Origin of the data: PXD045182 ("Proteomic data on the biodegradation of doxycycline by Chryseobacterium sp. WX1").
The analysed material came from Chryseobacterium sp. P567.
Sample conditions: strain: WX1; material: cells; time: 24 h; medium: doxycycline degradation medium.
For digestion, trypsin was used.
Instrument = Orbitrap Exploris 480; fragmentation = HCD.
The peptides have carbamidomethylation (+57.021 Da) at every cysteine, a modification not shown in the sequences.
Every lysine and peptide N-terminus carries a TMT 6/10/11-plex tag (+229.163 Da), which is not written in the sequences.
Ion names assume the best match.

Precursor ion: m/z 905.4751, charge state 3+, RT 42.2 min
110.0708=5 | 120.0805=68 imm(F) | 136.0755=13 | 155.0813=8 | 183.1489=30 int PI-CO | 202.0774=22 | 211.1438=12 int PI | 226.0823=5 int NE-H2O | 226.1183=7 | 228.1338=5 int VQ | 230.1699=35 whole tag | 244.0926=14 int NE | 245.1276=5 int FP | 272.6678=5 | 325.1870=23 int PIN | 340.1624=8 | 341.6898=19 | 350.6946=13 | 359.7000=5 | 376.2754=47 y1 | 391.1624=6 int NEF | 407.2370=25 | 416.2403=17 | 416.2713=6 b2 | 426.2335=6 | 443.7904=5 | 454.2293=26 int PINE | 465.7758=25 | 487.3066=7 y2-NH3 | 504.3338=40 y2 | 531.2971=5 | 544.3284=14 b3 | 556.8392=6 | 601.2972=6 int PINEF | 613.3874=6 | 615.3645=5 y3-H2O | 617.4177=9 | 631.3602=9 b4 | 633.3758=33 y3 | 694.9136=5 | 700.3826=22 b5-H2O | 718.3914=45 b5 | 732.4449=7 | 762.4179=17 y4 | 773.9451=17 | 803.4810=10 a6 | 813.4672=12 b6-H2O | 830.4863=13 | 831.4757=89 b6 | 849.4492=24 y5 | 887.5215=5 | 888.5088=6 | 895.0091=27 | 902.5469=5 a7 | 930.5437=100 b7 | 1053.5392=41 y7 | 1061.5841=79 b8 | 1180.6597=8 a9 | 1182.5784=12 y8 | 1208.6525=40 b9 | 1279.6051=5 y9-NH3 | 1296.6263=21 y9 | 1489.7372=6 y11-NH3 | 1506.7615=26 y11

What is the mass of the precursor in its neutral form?
2713.403 Da, calculated as (m/z − 1.00728) × 3.

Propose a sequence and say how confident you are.
SVQSSLVMFPINEFGSEEQK [0.99]